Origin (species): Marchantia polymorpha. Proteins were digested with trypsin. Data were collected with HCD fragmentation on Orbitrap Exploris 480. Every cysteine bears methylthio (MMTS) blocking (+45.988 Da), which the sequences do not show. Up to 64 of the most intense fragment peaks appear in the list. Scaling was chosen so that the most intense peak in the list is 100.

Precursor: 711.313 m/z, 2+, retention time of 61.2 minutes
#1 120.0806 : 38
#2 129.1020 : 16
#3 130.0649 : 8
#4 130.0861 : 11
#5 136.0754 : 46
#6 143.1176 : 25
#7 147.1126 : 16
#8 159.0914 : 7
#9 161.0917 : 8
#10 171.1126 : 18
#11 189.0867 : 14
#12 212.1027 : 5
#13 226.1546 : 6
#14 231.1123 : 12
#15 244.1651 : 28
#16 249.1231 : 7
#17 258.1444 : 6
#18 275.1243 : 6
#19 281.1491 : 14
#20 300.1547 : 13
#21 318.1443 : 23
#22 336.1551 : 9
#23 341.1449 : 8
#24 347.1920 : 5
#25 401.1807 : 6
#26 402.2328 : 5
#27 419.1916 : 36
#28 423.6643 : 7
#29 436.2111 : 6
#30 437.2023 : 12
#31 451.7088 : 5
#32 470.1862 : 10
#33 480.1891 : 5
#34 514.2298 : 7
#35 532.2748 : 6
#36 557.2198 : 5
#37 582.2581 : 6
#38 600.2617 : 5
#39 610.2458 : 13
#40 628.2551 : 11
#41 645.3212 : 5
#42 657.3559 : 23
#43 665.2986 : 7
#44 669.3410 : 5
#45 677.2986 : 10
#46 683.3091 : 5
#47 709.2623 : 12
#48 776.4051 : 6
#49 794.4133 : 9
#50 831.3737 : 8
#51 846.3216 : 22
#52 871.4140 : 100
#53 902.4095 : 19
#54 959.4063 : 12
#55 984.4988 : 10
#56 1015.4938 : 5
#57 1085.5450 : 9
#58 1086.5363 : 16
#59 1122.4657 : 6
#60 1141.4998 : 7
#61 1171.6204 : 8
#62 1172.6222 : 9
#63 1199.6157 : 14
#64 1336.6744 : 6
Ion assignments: 147.1126 -> y1 +K, 244.1651 -> y2 +P, 480.1891 -> y4 +CS, 709.2623 -> y6 +ND, 846.3216 -> y7 +H, 423.6643 -> y7++, 959.4063 -> y8 +L, 1122.4657 -> y9 +Y, 171.1126 -> b2 +GL, 300.1547 -> b3 +E, 129.1020 -> y1-H2O, 130.0861 -> y1-NH3, 226.1546 -> y2-H2O, 143.1176 -> a2, 136.0754 -> immonium Y
Leading candidate: GLEYLHNDCSPK, probability 99%
Chemical formula: C60H92N16O20S2; Intensity explained: 29%; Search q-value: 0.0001; Observed mass: 1420.611 Da
Apparently also in the isolation window: RDQNYPGAIAIHHPNVAEK/3 at m/z 710.70, with 347.1920 -> y3, 657.3559 -> y6, 677.2986 -> b5, 794.4133 -> y7, 831.3737 -> b7, 902.4095 -> b8, 1015.4938 -> b9, 1086.5363 -> b10, 1199.6157 -> b11, 1336.6744 -> b12